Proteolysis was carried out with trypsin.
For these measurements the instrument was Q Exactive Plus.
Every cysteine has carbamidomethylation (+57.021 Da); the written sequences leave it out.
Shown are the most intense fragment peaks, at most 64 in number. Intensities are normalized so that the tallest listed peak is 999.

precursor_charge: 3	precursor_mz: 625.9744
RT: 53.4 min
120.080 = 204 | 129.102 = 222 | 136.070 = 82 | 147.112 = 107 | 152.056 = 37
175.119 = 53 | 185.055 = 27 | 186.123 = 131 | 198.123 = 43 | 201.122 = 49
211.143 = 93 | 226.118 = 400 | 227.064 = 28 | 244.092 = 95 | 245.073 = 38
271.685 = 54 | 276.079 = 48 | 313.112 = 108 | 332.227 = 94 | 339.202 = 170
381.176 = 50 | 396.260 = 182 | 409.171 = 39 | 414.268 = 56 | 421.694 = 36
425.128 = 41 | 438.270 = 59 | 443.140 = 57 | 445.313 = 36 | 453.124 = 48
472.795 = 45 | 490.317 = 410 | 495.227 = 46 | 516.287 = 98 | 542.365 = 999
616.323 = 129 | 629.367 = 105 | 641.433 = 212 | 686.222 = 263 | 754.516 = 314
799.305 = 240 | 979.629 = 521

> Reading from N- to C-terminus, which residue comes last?
Lysine, written K.

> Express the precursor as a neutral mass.
Mass (neutral) 1874.901 Da, computed as (m/z − 1.00728) × 3.

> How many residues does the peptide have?
Residues: 16.

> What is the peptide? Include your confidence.
1) NES(+79.97)EDEIPQLVPIGKK 99%

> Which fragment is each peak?
y1-H2O+ = 129.102, y1+ = 147.112, GK internal = 186.123, PQ-CO internal = 198.123, IP internal = 211.143, PQ internal = 226.118, b2-NH3+ = 227.064, b2+ = 244.092, y5++ = 271.685, b3-H3PO4+ = 313.112, y3+ = 332.227, IPQ internal = 339.202, PIGK internal = 396.260, PQLV internal = 438.270, y4+ = 445.313, y9++ = 490.317, y5+ = 542.365, y6+ = 641.433, b6-H3PO4+ = 686.222, y7+ = 754.516, b7-H3PO4+ = 799.305, y9+ = 979.629

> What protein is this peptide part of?
Ribosomal L1 domain-containing protein 1 (RSL1D1, O76021), residues 359 to 374.

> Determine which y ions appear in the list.
y1, y3, y4, y5, y6, y7 and y9.

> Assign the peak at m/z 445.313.
Peak m/z 445.313 -> y4+: the last 4 residues (IGKK), charge 1+.

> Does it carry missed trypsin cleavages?
The enzyme failed to cut after K15, giving a count of 1.